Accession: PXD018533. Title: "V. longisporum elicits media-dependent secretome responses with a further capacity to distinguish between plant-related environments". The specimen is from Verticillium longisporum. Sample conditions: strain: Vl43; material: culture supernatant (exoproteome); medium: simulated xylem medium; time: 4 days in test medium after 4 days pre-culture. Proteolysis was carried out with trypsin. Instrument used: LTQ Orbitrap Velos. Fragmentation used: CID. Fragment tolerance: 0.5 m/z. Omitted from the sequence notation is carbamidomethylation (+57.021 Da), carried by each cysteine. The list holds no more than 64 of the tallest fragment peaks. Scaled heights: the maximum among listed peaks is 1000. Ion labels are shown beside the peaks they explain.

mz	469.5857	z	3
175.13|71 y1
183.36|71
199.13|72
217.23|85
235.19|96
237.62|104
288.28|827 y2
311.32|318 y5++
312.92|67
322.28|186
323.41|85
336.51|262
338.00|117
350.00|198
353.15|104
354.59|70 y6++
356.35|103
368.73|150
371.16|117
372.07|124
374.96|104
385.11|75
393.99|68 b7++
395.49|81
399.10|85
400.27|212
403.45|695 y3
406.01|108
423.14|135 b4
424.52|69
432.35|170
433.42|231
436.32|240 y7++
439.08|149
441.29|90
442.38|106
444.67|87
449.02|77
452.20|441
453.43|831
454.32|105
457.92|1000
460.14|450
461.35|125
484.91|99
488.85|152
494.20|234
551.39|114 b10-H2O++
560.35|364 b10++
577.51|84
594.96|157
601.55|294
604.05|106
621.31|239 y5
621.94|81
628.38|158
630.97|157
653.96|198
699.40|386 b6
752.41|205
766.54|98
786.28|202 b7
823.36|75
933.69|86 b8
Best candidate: ATHLLYSFADIR
Probability correct: 0.99
Alternative assignments: -
Modified residues: none; Mass error: -0.1 ppm; Matched intensity: 31%; Backbone bonds with an ion: 8 of 11; Order not shown by the fragments: A1-L4